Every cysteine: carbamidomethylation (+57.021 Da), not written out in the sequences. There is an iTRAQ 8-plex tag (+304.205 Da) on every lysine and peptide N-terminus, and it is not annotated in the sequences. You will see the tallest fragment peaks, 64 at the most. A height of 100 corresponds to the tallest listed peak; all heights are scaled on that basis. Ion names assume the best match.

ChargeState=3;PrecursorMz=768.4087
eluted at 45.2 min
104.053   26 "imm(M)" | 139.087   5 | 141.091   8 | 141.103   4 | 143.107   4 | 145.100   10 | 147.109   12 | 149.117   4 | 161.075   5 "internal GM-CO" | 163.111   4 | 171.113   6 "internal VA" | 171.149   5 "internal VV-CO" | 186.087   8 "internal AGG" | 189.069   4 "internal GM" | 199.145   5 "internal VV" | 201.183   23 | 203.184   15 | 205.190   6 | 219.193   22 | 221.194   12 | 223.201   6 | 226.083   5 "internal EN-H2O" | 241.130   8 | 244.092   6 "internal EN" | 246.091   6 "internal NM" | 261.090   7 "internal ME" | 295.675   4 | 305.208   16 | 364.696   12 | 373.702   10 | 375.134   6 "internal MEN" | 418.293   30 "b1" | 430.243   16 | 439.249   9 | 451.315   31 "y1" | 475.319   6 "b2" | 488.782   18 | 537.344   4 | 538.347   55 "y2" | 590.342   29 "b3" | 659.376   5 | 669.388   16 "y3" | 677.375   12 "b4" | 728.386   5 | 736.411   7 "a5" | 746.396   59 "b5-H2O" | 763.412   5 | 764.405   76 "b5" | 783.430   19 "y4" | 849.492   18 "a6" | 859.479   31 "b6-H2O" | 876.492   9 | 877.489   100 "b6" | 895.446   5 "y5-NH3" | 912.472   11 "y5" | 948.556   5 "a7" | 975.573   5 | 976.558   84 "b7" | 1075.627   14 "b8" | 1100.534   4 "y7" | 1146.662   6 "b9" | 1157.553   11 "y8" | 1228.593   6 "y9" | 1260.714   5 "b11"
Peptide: IGDSSIVVAGGMENMSK
Probability: 0.99
Mods: only the fixed ones | Chemical formula: C83[13C]14H167N25[15N]2O32S2 | Theoretical neutral mass: 2302.2122 Da | Precursor mass error: -3.5 ppm | Bonds covered: 16 of 16 | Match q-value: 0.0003 | Measured neutral mass: 2302.204 Da | Stretches of unproven order: none

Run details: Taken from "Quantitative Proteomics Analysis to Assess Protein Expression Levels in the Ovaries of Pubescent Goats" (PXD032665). The sample is from Capra hircus. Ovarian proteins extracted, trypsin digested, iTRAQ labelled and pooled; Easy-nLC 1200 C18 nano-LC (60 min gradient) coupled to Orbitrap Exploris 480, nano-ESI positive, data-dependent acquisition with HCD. For digestion, trypsin was used.